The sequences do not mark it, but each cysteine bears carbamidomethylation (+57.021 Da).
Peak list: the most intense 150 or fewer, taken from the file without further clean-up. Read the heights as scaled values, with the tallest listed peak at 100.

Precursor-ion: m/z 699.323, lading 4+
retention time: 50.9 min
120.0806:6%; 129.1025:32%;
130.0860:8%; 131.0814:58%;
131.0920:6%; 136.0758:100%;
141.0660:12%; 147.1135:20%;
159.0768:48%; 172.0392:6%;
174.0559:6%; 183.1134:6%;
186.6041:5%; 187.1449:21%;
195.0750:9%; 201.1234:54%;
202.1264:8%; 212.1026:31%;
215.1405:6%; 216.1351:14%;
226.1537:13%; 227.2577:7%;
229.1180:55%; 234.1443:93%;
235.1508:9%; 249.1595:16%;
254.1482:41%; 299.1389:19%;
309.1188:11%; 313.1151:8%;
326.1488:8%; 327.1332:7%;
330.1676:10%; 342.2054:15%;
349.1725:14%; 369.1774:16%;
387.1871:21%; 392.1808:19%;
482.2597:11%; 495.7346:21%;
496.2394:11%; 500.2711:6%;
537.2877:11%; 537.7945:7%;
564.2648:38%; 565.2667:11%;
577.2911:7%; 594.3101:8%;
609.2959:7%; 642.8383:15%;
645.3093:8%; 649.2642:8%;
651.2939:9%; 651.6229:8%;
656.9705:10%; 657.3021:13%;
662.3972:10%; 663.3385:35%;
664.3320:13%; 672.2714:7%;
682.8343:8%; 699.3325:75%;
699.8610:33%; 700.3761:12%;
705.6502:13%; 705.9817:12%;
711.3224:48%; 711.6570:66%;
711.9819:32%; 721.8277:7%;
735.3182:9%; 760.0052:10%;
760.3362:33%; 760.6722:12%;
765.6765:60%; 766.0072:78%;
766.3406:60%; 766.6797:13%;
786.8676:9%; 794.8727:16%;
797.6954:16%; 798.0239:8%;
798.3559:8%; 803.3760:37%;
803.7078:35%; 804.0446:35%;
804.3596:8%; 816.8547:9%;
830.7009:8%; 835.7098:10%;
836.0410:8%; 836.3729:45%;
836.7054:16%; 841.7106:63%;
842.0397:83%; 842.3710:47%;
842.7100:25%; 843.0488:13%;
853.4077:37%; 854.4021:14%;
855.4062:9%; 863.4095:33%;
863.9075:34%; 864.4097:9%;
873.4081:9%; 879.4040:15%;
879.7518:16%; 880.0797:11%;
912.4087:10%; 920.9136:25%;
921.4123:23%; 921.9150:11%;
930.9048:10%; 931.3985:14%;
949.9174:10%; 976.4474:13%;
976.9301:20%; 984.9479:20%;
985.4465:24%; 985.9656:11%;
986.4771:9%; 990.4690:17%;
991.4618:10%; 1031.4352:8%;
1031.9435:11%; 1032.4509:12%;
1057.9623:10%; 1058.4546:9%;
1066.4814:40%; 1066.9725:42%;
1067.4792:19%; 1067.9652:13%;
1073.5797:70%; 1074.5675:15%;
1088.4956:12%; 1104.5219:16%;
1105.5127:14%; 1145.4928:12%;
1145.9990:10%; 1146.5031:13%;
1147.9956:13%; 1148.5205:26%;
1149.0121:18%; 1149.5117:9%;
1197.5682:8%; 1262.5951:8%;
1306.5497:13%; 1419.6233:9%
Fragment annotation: y(1)+ +K 147.1135; y(2)+ +S 234.1443; y(3)+ +D 349.1725; y(5)+ +SQ 564.2648; y(7)+ +W(kyn)V 853.4077; y(8)+ +H 990.4690; y(8)++ 495.7346; y(9)+ +N 1104.5219; y(10)++ +I 609.2959; y(13)++ +QEN 794.8727; y(14)++ +H 863.4095; y(15)++ +D 920.9136; y(16)++ +Q 984.9479; y(16)+++ 656.9705; y(18)++ +YY 1147.9956; y(18)+++ 765.6765; y(19)+++ +L 803.3760; y(20)+++ +D 841.7106; y(21)+++ +I 879.4040; b(2)+ +GT 159.0768; b(4)+ +ID 387.1871; b(5)+ +L 500.2711; b(6)+ +Y 663.3385; b(17)++ 1066.4814; b(17)+++ 711.3224; y(1)-H2O+ 129.1025; y(1)-NH3+ 130.0860; y(2)-H2O+ 216.1351; y(7)-NH3+ 836.3729; y(12)-H2O++ 721.8277; y(15)-NH3++ 912.4087; y(16)-NH3++ 976.4474; b(2)-H2O+ 141.0660; b(3)-H2O+ 254.1482; b(4)-H2O+ 369.1774; b(5)-H2O+ 482.2597; b(17)-NH3++ 1057.9623; a(2)+ 131.0814; int TI-CO 187.1449; int ID-CO 201.1234; int TI 215.1405; int ID 229.1180; int YY-CO 299.1389; int YY 327.1332; int TID 330.1676; int IDL 342.2054; int DLY 392.1808; Imm-Y 136.0758; int ID-CO 13C 202.1264; y(8)++ 13C 496.2394; y(5)+ 13C 565.2667; y(16)+++ 13C 657.3021; b(17)+++ 13C 711.6570; y(18)+++ 13C 766.0072; y(18)+++ 13C2 766.3406; y(18)+++ 13C3 766.6797; y(19)+++ 13C 803.7078; y(19)+++ 13C2 804.0446; y(20)+++ 13C 842.0397; y(20)+++ 13C2 842.3710; y(20)+++ 13C3 842.7100; y(14)++ 13C 863.9075; y(14)++ 13C2 864.4097; y(15)++ 13C 921.4123; y(15)++ 13C2 921.9150; y(16)++ 13C 985.4465; b(17)-NH3++ 13C 1058.4546
Plausible peptides:
1. GTIDLYYQDHQENINHW(kyn)VSQDSK [strong]
Modified residues: oxidation to kynurenine on W17 | Explained intensity: 64% | Backbone bonds with an ion: 18 of 22 | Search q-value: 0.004 | Protein: SspA (sspA, C5H8J4) | Residues: 182-204 | Species: Aspergillus oryzae | Measured neutral mass: 2793.263 Da | Residues the ladder does not order: G1-T2, Q11-N13, S19-Q20

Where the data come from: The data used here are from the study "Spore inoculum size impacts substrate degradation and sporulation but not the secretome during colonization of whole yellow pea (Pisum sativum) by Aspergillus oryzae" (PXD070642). The study's record names Lathyrus oleraceus and Aspergillus oryzae RIB40. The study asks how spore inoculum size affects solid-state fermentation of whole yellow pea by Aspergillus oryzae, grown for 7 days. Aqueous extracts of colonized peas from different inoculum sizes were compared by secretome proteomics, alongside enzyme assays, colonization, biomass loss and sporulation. Aqueous extracts of colonized peas; SDC lysis, TCEP/CAA reduction-alkylation, Lys-C/trypsin digestion, C18 cleanup; nanoLC C18 85 min gradient, Orbitrap Exploris 480 DDA HCD, technical triplicates. The enzyme used for digestion was trypsin. Analysis was carried out on Orbitrap Exploris 480.